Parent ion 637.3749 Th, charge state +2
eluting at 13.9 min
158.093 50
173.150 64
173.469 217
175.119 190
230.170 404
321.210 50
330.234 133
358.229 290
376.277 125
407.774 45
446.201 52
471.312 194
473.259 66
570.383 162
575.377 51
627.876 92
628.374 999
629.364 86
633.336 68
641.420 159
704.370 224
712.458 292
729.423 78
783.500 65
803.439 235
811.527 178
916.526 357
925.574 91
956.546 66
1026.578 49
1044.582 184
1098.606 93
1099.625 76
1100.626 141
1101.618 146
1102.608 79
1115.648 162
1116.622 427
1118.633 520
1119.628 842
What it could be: {"[+229.1629]-QLVAAVNSSR": 0.99}
Modifications: a TMT 6/10/11-plex tag on the N-terminus
Chemical formula: C51[13C]4H97N16[15N]O17
Theoretical neutral mass: 1272.7353 Da
Intensity explained: 53%
Bond coverage: 8 of 9
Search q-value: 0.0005
Source protein: Uncharacterized protein (CHLRE_09g396438v5, A0A2K3DEL6)
Protein's organism: Chlamydomonas reinhardtii
Residues whose order the peaks leave open: none
Marked peaks:
| m/z | ion |
|---|---|
| 158.093 | y1-NH3 |
| 175.119 | y1 |
| 230.170 | intact tag |
| 330.234 | a1 |
| 358.229 | b1 |
| 446.201 | y4-NH3 |
| 471.312 | b2 |
| 570.383 | b3 |
| 628.374 | p-H2O++ |
| 633.336 | y6 |
| 641.420 | b4 |
| 704.370 | y7 |
| 712.458 | b5 |
| 803.439 | y8 |
| 811.527 | b6 |
| 916.526 | y9 |
| 925.574 | b7 |
| 1099.625 | b9 |

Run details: Organism of origin: Chlamydomonas reinhardtii. The study examines extracellular vesicles released by the green microalga Chlamydomonas reinhardtii at different growth stages and under nitrogen depletion. EV proteomes were compared across logarithmic growth, nitrogen depletion and plateau (stationary) stage cultures, each in triplicate. Recorded for this sample: material: extracellular vesicles from culture medium. The proteins underwent trypsin digestion. Fragmentation: HCD; instrument: Orbitrap Fusion.